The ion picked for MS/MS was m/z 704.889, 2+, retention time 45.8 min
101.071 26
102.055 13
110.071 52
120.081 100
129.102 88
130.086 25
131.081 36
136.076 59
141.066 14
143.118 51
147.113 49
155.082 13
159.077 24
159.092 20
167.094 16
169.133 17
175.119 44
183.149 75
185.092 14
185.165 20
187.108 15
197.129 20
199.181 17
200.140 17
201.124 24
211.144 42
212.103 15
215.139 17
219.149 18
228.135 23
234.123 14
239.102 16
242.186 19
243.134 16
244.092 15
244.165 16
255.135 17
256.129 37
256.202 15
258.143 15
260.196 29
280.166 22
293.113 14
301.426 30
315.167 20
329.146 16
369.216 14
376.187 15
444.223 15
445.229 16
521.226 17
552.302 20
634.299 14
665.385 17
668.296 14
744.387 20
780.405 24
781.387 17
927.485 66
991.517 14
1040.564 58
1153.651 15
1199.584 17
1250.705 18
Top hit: [+57.0215]-TPILFDIYEIK, leaning, 80%
Precursor neutral mass: 1407.763 Da
Peak assignments:
ion	m/z
immonium E	102.055
immonium F	120.081
y(1)-H2O	129.102
y(1)-NH3	130.086
a(1)	131.081
immonium Y	136.076
y(1)	147.113
b(1)	159.077
a(2)	228.135
y(2)-H2O	242.186
b(2)	256.129
y(2)	260.196
b(3)	369.216
internal LFD	376.187
internal DIYE	521.226
y(4)	552.302
y(5)	665.385
b(6)	744.387
y(6)	780.405
y(7)	927.485
y(8)	1040.564
y(9)	1153.651
y(10)	1250.705

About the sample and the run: The sample was prepared from Equus caballus. Sample details: material: embryo (conceptus). Protein cleavage by trypsin. Precursors were fragmented using HCD; instrument: Q Exactive HF.